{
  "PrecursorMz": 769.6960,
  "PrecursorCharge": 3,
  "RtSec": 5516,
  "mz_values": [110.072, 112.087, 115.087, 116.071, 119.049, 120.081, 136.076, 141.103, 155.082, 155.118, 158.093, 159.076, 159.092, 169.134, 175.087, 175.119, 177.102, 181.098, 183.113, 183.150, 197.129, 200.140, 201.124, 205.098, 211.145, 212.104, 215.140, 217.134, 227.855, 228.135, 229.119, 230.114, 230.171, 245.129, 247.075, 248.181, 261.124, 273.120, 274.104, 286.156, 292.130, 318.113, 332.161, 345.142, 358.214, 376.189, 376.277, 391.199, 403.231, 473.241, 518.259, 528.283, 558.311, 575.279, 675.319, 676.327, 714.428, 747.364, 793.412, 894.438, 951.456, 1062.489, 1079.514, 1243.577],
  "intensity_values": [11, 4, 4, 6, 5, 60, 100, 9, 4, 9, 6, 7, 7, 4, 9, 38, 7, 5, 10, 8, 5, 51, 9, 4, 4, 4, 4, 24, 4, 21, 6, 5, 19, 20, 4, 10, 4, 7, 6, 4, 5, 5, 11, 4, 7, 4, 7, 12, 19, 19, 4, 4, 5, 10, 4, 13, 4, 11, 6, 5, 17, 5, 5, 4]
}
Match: NLYPFIDMAYQGFATGDIDR, 99%
Mods: none
Calculated monoisotopic mass: 2306.0678 Da
Mass error: -0.7 ppm
Observed mass: 2306.066 Da
Peaks accounted for: y1 175.119 | y3 403.231 | y4 518.259 | y5 575.279 | y6 676.327 | y7 747.364 | y8 894.438 | y9 951.456 | y10 1079.514 | b2 228.135 | b3 391.199 | y1-NH3 158.093 | y2-NH3 273.120 | y10-NH3 1062.489 | a2 200.140 | internal-TG 159.076 | internal-GF-CO 177.102 | internal-ID-CO 201.124 | internal-GF 205.098 | internal-ATG-H2O 212.104 | internal-PF-CO 217.134 | internal-ID 229.119 | internal-ATG 230.114 | internal-PF 245.129 | internal-DM 247.075 | internal-YP 261.124 | internal-TGD 274.104 | internal-YQ 292.130 | internal-DMA 318.113 | internal-ATGD 345.142 | internal-PFI 358.214 | internal-FID 376.189 | internal-PFID 473.241 | internal-PFIDMA 675.319 | R-NH3 immonium 112.087 | F immonium 120.081 | Y immonium 136.076

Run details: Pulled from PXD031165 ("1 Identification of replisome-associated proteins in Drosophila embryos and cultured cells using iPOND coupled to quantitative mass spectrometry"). organism=Drosophila melanogaster. Proteolysis was carried out with trypsin. Frag. method: HCD.